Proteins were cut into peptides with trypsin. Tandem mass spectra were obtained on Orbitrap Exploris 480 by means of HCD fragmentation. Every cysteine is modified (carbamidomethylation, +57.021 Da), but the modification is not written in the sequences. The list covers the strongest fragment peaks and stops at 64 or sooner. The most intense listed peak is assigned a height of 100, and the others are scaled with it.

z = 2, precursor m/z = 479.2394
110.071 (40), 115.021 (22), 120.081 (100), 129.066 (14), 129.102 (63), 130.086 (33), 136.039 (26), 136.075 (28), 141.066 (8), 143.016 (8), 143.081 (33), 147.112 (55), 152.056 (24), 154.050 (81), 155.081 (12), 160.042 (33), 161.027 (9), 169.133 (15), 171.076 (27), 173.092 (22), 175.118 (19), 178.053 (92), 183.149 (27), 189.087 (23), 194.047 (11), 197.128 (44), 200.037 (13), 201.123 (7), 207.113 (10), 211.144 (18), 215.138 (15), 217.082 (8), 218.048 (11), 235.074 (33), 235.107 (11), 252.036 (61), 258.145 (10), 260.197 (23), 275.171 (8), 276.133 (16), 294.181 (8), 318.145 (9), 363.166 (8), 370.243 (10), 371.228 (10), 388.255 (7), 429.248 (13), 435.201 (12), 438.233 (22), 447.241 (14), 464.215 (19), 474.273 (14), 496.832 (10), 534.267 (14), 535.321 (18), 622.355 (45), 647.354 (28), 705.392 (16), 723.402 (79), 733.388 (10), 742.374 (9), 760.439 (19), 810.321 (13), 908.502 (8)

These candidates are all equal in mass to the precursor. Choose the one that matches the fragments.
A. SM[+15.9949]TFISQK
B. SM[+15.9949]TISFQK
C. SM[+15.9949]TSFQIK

Answer: C, SM[+15.9949]TSFQIK.

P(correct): 99%
Annotated peaks: Imm-F (120.081), y1-H2O (129.102), y1-NH3 (130.086), y1 (147.112), b2-CH4SO (171.076), b2 (235.074), y2 (260.197), internal-SFQ (363.166), y3-H2O (370.243), y3-NH3 (371.228), y3 (388.255), prec-CH4SO^2+ (447.241), internal-TSFQ (464.215), y4 (535.321), y5 (622.355), y6-H2O (705.392), y6 (723.402)